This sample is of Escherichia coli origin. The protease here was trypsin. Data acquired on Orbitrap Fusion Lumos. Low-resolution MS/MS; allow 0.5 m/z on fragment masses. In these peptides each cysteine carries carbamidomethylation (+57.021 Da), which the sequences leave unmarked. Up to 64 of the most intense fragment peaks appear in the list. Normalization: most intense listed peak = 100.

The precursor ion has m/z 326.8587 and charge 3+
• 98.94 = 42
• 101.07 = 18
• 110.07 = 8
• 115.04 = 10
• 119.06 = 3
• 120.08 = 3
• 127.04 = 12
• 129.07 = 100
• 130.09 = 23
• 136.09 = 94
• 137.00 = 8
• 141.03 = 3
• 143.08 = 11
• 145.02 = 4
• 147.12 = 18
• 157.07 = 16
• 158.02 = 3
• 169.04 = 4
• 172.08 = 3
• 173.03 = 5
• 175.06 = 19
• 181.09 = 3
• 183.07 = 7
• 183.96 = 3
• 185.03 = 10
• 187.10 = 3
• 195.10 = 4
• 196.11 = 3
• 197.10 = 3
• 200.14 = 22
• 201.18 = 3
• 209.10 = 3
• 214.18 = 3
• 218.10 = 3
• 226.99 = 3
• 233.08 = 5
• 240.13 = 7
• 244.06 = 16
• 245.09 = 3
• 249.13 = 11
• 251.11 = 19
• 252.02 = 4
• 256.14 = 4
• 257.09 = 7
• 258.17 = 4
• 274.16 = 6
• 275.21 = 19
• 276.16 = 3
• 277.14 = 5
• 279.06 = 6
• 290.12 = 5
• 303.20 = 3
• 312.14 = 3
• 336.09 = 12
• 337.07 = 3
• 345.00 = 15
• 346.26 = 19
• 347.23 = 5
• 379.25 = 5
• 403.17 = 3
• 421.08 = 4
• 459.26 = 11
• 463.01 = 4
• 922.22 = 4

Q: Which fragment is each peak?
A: 147.12 [y1+ +K], 275.21 [y2+ +K], 346.26 [y3+ +A], 459.26 [y4+ +I], 185.03 [b2+ +IA], 129.07 [y1-H2O+], 157.07 [a2+], 214.18 [a3+], 136.09 [Imm-Y]

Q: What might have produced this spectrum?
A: IAGDYIAKK
Estimated probability: 99%
Other candidates: none found